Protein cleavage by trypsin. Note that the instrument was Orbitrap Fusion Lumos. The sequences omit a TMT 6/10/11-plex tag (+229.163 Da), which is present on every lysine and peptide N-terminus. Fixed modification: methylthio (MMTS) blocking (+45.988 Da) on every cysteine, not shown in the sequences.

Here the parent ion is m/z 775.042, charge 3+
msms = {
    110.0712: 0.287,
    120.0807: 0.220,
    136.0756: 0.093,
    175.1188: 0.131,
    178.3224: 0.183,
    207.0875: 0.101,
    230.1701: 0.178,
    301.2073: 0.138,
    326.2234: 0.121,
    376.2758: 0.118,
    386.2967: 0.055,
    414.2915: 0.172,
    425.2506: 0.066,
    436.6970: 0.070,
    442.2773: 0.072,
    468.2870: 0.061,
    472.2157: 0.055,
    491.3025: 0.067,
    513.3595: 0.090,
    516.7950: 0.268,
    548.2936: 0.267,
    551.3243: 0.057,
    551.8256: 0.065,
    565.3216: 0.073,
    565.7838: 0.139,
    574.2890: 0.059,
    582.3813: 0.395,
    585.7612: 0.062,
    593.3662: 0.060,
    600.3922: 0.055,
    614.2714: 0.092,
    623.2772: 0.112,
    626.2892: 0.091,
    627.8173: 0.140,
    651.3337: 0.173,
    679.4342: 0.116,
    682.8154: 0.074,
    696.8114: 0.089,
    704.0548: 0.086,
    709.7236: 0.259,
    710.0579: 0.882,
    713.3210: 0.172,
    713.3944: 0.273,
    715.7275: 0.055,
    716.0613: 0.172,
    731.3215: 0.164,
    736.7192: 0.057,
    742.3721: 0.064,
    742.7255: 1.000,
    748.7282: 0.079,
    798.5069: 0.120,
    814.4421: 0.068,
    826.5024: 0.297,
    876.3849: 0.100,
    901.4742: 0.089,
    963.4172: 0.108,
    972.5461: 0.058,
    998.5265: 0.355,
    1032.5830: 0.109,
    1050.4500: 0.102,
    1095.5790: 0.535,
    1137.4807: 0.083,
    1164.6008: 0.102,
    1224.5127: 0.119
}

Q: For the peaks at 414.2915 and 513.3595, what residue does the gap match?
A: Gap 99.0680: valine (V), residue mass 99.0684.

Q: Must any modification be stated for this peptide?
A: Yes, it carries phosphorylation on S4 and phosphorylation on S8.

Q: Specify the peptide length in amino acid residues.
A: 19 amino acid residues.

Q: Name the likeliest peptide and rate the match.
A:
1. AIVS(ph)PFHS(ph)PPSTPSSPGIR, 0.99

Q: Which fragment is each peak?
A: 1095.58 = y11, 582.38 = b4-H3PO4, 998.53 = y10, 826.50 = b6-H3PO4, 110.07 = Imm-H, 713.39 = y7, 548.29 = y11(2+), 120.08 = Imm-F, 230.17 = tag ion, 651.33 = y13-H3PO4(2+), 414.29 = b2, 565.78 = b8-H3PO4(2+), 301.21 = b1, 175.12 = y1, 679.43 = b5-H3PO4, 623.28 = y12-NH3(2+), 1164.60 = y12-H3PO4, 513.36 = b3, 901.47 = y9, 442.28 = y4, 814.44 = y8, 425.25 = y4-NH3, 386.30 = a2

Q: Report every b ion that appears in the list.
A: b1, b2 and b3.

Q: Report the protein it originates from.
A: CapZ-interacting protein (Rcsd1, Q3UZA1), residues 113 to 131.

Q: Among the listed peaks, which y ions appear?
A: y1, y4, y7, y8, y9, y10 and y11.